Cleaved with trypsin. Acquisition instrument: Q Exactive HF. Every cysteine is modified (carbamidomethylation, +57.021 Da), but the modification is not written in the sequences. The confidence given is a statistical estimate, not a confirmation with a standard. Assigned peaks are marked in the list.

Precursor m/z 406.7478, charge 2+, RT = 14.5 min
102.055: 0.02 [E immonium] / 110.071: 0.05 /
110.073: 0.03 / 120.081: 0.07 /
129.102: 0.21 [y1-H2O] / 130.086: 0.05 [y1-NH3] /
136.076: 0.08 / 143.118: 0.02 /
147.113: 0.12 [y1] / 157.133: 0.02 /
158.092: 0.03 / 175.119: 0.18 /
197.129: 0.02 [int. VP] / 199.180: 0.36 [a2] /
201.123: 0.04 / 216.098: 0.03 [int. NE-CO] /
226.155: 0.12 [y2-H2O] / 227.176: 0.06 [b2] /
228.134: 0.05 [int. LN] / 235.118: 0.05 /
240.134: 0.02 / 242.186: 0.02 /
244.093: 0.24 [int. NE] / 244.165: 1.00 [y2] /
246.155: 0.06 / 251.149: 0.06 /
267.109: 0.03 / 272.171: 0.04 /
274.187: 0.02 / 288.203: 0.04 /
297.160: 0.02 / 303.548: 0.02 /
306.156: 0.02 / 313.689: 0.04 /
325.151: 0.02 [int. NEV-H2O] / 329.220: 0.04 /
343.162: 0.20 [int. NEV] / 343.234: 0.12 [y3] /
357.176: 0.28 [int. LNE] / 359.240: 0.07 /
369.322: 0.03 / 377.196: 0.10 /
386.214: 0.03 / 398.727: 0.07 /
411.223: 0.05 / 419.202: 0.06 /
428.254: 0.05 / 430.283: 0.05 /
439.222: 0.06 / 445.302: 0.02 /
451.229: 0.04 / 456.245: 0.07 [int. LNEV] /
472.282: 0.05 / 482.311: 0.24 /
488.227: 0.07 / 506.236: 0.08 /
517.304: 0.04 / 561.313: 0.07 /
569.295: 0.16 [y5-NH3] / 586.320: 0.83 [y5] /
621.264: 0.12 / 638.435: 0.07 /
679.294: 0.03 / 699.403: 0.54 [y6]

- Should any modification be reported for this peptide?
  None to report.

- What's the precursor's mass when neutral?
  The calculation (m/z − 1.00728) × 2 returns 811.481 Da.

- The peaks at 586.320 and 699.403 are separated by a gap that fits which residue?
  Gap: 113.083 | Match: leucine or isoleucine (L/I) | Residue mass: 113.084

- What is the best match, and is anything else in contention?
  LLNEVPK (confidence 99%)

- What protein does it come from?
  40S ribosomal protein S25 (CHLRE_08g382500v5, A8IZ36), residues 50 to 56.

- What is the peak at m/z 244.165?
  m/z 244.165 corresponds to y2, i.e. the last 2 residues (PK), charge 1+.